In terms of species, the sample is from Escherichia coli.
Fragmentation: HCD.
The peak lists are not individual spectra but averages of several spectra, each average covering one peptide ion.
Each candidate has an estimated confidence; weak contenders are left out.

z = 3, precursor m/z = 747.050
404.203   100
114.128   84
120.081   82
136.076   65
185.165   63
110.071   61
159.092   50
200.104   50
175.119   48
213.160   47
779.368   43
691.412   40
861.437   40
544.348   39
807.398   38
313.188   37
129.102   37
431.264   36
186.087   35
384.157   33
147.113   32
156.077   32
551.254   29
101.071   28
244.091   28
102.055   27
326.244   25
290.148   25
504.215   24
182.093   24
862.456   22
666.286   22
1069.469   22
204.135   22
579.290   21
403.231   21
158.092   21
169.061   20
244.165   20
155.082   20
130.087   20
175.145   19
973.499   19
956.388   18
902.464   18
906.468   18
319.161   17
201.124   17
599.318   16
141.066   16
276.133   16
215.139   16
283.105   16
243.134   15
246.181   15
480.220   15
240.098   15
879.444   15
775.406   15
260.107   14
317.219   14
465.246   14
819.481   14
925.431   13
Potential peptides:
1. LGEHNIDVLEGNEQFINAAK(+28.03) 90%
Elemental formula: C98H155N27O33
Theoretical neutral mass: 2238.1281 Da
Backbone bonds with an ion: 9 of 19
Order taken from the database: L1-N5, I6-D7, V8-E13
Assignments:
- 101.07: imm. Q
- 102.06: imm. E
- 110.07: imm. H
- 120.08: imm. F
- 175.15: y1+
- 246.18: y2+
- 276.13: b5++
- 317.22: y3+
- 431.26: y4+
- 480.22: int. HNID
- 544.35: y5+
- 551.25: b5+
- 691.41: y6+
- 779.37: b7+
- 819.48: y7+
- 973.50: b9-H2O+